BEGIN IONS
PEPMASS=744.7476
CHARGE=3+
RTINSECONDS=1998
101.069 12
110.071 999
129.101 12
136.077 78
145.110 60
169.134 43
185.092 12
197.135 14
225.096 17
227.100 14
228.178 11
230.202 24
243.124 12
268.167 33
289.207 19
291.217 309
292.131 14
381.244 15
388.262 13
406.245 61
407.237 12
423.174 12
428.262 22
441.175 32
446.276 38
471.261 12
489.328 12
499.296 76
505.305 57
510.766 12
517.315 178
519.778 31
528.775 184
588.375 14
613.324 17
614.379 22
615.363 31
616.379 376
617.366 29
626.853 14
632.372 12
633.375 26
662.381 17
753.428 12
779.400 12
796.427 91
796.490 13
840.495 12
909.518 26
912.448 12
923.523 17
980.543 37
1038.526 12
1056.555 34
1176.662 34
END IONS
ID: [iTRAQ4plex]-ITSAVHSTDPVAIYQVDK[iTRAQ4plex] (very high, 99%)
PTMs: an iTRAQ 4-plex tag on the N-terminus and an iTRAQ 4-plex tag on K18; Elemental formula: C94[13C]6H162N24[15N]2O31; Calculated mass: 2231.2041 Da; Precursor error: +7.5 ppm; Explained intensity: 88%; Backbone bonds with an ion: 13 of 17; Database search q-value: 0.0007; Species: Corchorus olitorius; Precursor neutral mass: 2231.221 Da; Residues whose order the peaks leave open: I1-S3, S7-T8, P10-V11
Ion assignments: Q immonium 101.069; H immonium 110.071; Y immonium 136.077; whole tag 145.110; a1 230.202; internal PVA 268.167; y1 291.217; internal YQ 292.131; y2 406.245; b3-18 428.262; internal HSTD 441.175; b3 446.276; b8(2+) 471.261; b4-18 499.296; y3 505.305; b4 517.315; b9-18(2+) 519.778; b9(2+) 528.775; y4-18 615.363; b5 616.379; y4 633.375; b6 753.428; y5-17 779.400; y5 796.427; y6 909.518; b8-18 923.523; y7 980.543; b9-18 1038.526; b9 1056.555; y9 1176.662

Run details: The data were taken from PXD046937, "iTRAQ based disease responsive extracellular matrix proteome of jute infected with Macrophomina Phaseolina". This one is from Corchorus olitorius. Conditions of this sample: run type: fraction series; material: seedling extracellular matrix; extract: CaCl2-extracted cell wall proteins; itraq mix: uninfected control (114), Macrophomina phaseolina infected 24 h (115), 48 h (116), 96 h (117); fraction: SCX fraction 2. Enzyme used for proteolysis: trypsin. The spectra were recorded on TripleTOF 6600.